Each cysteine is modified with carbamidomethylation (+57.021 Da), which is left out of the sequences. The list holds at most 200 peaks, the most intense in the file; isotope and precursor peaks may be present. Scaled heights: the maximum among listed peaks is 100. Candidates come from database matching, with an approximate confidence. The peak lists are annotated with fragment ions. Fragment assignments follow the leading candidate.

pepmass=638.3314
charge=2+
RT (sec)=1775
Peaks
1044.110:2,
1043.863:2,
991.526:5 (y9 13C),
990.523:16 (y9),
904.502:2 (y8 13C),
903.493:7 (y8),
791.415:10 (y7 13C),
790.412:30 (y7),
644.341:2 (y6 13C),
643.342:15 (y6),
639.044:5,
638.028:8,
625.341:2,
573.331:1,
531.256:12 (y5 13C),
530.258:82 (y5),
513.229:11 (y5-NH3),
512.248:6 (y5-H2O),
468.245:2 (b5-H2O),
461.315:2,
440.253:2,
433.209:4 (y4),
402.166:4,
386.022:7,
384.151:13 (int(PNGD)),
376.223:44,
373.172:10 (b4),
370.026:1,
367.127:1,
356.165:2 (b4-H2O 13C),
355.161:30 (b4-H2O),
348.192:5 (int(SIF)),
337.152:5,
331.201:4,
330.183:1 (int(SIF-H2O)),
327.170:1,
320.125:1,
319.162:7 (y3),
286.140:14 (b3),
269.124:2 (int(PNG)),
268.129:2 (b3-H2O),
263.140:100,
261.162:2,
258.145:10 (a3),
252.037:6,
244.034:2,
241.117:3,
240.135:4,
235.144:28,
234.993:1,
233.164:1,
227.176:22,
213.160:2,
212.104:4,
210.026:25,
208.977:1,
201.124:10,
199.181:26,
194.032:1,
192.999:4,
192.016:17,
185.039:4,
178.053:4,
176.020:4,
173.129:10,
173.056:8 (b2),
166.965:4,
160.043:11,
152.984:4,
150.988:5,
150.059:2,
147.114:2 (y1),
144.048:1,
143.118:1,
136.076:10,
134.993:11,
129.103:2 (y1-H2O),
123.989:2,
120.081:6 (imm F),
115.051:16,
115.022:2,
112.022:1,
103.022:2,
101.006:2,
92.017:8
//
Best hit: N(deam)GLSIFLPNGDK
Estimated confidence: confident
Lower-ranked matches: none in contention
Modified residues: deamidation on N1; Calculated monoisotopic mass: 1274.6507 Da; Precursor error: -1.9 ppm; Explained intensity: 41%; Bonds covered: 9 of 11; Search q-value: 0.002; Observed mass: 1274.648 Da; Stretches of unproven order: N1-G2, G10-D11

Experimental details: Proteolysis: trypsin. Instrument and fragmentation method: Q Exactive HF, HCD.